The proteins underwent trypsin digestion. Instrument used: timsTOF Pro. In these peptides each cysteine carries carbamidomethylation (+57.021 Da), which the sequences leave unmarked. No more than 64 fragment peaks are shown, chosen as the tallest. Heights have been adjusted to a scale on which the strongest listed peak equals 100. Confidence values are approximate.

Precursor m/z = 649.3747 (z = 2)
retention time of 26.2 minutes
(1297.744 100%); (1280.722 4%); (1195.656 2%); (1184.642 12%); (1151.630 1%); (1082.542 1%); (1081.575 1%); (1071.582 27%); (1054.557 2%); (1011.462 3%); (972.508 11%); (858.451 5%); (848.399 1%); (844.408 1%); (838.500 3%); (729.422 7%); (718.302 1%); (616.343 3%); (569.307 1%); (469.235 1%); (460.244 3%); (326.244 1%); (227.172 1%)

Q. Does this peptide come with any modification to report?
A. None to report.

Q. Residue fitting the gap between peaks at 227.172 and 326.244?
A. The interval measures 99.072 and matches valine (V), residue mass 99.068.

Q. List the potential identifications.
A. ILVNELRPTDK
ID confidence: confident, 99%

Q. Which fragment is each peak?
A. 460.244 (y4), 616.343 (y5), 729.422 (y6), 858.451 (y7), 972.508 (y8), 1071.582 (y9), 1184.642 (y10), 227.172 (b2), 326.244 (b3), 838.500 (b7), 1151.630 (b10), 1054.557 (y9-17), 1297.744 (precursor)

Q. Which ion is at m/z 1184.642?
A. Assignment for m/z 1184.642: y10, i.e. the last 10 residues (LVNELRPTDK), charge 1+.

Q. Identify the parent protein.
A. Ca-activated chloride channel family protein (SAMN05444388_102617, A0A1M5JNH1), residues 373 to 383.